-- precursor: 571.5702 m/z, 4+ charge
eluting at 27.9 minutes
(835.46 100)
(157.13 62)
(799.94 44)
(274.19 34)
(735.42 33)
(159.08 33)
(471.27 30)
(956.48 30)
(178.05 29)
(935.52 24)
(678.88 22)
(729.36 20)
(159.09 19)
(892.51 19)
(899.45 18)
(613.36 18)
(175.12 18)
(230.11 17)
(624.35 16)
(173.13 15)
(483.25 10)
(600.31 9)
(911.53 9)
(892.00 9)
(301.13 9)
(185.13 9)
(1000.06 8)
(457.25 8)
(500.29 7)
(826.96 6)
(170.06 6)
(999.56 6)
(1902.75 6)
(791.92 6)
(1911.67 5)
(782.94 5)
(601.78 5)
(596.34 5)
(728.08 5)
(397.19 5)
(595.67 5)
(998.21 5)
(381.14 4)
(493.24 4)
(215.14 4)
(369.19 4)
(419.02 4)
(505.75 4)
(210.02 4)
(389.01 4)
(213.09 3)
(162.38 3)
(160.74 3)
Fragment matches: a2 (157.13); int(TG) (159.08); y1 (175.12); b2 (185.13); int(IT) (215.14); int(TGA) (230.11); y2 (274.19); b6-H2O (483.25); y4 (500.29); b7-H2O (596.34); y10++ (613.36); y11++ (678.88); y12++ (735.42); y13++ (799.94); y14-NH3++ (826.96); y14++ (835.46); y15++ (892.00); b17++ (892.51); y16++ (935.52); y18++ (999.56); y18++ isotope (1000.06)
Leading candidate: AITGASLAEIMAKRNQKPEVR (99%)
Chemical formula: C97H171N31O30S
Theoretical neutral mass: 2282.2529 Da
Mass error: -0.5 ppm
Intensity explained: 62%
Backbone bonds with an ion: 12 of 20
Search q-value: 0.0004
Neutral mass: 2282.252 Da
Residues whose order the peaks leave open: A1-I2, G4-A5, A12-K17, P18-E19

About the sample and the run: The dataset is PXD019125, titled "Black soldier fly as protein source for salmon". Derived from Salmo salar. Enzyme: trypsin. Fragmentation: HCD; instrument: Q Exactive.